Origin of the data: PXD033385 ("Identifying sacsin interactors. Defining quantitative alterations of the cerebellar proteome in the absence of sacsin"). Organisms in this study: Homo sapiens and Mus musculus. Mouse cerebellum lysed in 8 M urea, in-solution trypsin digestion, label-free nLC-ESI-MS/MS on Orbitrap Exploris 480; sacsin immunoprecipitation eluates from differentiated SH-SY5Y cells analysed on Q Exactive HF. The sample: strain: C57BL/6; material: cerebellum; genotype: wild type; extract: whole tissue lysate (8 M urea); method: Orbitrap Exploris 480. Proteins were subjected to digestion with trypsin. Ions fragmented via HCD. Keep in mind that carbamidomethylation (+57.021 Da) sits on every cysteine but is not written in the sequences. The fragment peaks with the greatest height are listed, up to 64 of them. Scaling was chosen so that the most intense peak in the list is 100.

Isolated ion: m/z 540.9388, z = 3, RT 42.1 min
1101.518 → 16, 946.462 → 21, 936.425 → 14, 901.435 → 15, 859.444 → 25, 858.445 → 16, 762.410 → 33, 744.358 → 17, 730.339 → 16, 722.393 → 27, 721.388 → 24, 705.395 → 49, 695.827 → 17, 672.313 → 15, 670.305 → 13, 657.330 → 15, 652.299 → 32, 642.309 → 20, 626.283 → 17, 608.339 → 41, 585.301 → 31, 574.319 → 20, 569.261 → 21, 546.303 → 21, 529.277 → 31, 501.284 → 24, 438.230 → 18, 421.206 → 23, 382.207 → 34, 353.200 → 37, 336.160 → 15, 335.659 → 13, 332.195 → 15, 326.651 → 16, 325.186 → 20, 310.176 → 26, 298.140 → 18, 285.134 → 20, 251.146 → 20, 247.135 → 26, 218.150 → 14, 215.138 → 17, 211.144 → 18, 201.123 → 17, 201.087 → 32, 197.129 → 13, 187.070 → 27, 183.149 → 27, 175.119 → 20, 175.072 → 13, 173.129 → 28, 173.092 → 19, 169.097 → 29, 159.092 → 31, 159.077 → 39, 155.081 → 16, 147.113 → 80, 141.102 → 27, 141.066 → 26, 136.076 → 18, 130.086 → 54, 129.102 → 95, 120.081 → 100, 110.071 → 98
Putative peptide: PLNGFESNGPGLQYK
Confidence in the match: 99%
PTMs: none
Monoisotopic mass: 1619.7944 Da
Backbone bonds with an ion: 10 of 14
Protein's organism: Homo sapiens
Measured neutral mass: 1619.795 Da
Order taken from the database: P1-L2, E6-N8, G11-L12
Labelled peaks:
1101.518 → 16 <?>, 946.462 → 21 <y9-NH3>, 936.425 → 14 <?>, 901.435 → 15 <?>, 859.444 → 25 <?>, 858.445 → 16 <?>, 762.410 → 33 <y7>, 744.358 → 17 <?>, 730.339 → 16 <?>, 722.393 → 27 <?>, 721.388 → 24 <?>, 705.395 → 49 <y6>, 695.827 → 17 <?>, 672.313 → 15 <?>, 670.305 → 13 <?>, 657.330 → 15 <?>, 652.299 → 32 <?>, 642.309 → 20 <?>, 626.283 → 17 <?>, 608.339 → 41 <y5>, 585.301 → 31 <?>, 574.319 → 20 <?>, 569.261 → 21 <?>, 546.303 → 21 <?>, 529.277 → 31 <b5>, 501.284 → 24 <a5>, 438.230 → 18 <y3>, 421.206 → 23 <y3-NH3>, 382.207 → 34 <b4>, 353.200 → 37 <y6(2+)>, 336.160 → 15 <?>, 335.659 → 13 <?>, 332.195 → 15 <?>, 326.651 → 16 <?>, 325.186 → 20 <b3>, 310.176 → 26 <y2>, 298.140 → 18 <?>, 285.134 → 20 <?>, 251.146 → 20 <?>, 247.135 → 26 <?>, 218.150 → 14 <?>, 215.138 → 17 <?>, 211.144 → 18 <b2>, 201.123 → 17 <?>, 201.087 → 32 <?>, 197.129 → 13 <?>, 187.070 → 27 <?>, 183.149 → 27 <a2>, 175.119 → 20 <?>, 175.072 → 13 <?>, 173.129 → 28 <?>, 173.092 → 19 <?>, 169.097 → 29 <?>, 159.092 → 31 <?>, 159.077 → 39 <?>, 155.081 → 16 <?>, 147.113 → 80 <y1>, 141.102 → 27 <?>, 141.066 → 26 <?>, 136.076 → 18 <immonium Y>, 130.086 → 54 <y1-NH3>, 129.102 → 95 <y1-H2O>, 120.081 → 100 <immonium F>, 110.071 → 98 <?>